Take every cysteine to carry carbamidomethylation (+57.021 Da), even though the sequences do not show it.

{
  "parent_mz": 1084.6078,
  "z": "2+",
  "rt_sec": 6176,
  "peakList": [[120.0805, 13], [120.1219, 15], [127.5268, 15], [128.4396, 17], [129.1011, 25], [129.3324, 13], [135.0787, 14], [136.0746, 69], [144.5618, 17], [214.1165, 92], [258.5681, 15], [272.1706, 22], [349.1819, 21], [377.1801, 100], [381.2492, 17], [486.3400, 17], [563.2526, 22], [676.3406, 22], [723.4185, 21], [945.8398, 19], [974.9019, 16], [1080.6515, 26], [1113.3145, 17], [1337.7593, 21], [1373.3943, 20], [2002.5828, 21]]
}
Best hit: (+43.01)-VAYWLGVGAQPTEPVLAILK - 40%; else anything else - 60%
Peaks accounted for:
- 377.18: b3
- 214.12: b2
- 136.07: imm Y
- 1080.65: y10
- 129.10: y1-H2O
- 563.25: b4
- 676.34: b5
- 349.18: a3

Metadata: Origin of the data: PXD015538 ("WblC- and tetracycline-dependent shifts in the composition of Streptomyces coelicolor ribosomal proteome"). Taxon: Streptomyces coelicolor A3(2). The sample: strain: A3(2); material: 70S ribosome fraction; genotype: wblC deletion mutant; treatment: tetracycline; dose: 0.25 µg/ml; time: 2 h. The protease used was trypsin. Instrument and fragmentation method: Q Exactive, HCD.